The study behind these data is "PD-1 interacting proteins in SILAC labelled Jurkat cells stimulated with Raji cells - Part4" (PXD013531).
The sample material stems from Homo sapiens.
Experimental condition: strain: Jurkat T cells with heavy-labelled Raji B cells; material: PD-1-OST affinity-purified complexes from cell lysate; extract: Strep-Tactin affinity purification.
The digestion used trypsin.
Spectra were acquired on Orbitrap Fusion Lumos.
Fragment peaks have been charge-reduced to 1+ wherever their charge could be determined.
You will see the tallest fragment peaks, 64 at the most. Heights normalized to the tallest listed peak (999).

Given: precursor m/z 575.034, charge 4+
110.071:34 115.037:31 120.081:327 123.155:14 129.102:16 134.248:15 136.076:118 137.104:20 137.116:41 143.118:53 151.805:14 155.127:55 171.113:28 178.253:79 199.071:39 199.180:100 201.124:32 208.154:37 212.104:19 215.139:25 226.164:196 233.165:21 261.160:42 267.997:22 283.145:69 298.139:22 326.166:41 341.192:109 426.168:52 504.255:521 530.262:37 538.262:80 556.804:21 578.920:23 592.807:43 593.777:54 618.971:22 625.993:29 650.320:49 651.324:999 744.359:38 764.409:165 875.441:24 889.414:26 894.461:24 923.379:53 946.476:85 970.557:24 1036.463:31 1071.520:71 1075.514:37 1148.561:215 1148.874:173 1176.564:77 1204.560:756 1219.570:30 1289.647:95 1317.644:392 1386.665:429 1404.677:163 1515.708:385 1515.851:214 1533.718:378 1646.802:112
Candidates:
1. DSIEK[Label:13C(6)15N(2)]EHVEEISELFYDAK[Label:13C(6)15N(2)]: 99%
PTMs: a heavy SILAC label on K5 and a heavy SILAC label on K19
Backbone bonds with an ion: 11 of 18
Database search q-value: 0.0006
Fragment assignments:
155.127 → y1
226.164 → y2
341.192 → y3
504.255 → y4
651.324 → y5
326.166 → y5++
764.409 → y6
946.476 → b8
1075.514 → b9
538.262 → b9++
1204.560 → b10
1317.644 → b11
1404.677 → b12
1533.718 → b13
1646.802 → b14
137.116 → y1-H2O
208.154 → y2-H2O
875.441 → y7-H2O
298.139 → b3-H2O
593.777 → b10-H2O++
650.320 → b11-H2O++
1386.665 → b12-H2O
1515.708 → b13-H2O
1176.564 → a10
1289.647 → a11
201.124 → internal-SI
233.165 → internal-LF-CO
261.160 → internal-LF
426.168 → internal-FYD
110.071 → imm(H)
120.081 → imm(F)
136.076 → imm(Y)